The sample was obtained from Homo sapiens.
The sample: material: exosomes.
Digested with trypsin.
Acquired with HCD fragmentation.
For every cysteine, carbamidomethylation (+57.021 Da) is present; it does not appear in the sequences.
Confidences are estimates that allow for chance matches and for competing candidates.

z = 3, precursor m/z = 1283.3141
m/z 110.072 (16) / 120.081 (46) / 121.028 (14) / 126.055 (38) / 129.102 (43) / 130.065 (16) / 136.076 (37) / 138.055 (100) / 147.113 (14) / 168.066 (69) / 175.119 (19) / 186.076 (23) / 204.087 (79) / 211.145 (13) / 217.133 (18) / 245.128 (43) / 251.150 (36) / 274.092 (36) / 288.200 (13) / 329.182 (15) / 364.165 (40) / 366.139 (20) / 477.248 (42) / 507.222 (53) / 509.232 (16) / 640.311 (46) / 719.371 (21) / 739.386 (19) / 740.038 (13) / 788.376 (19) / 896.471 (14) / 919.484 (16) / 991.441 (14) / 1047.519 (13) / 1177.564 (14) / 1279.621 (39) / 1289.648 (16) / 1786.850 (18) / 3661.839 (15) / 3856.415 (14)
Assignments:
immonium H 110.072
immonium F 120.081
y1-18 129.102
immonium Y 136.076
y1 147.113
b2 251.150
int(SLQ) 329.182
y3 364.165
y4 477.248
int(PFFD) 507.222
b4 509.232
y5 640.311
b6 719.371
y6 739.386
b14-17(2+) 788.376
b8 919.484
y11 1279.621
Best hit: HLEEPLSLQELDTSSGVLLPFFDPDTNIVYLCGK picked at isotope +1
ID confidence: 0.45
Competing matches: HLEEPLSLQ[Deamidated]ELDTSSGVLLPFFDPDTNIVYLCGK (prob. 0.45)
From protein: Coronin-1A (CORO1A, P31146)
Residues: 254-287
Protein's organism: Homo sapiens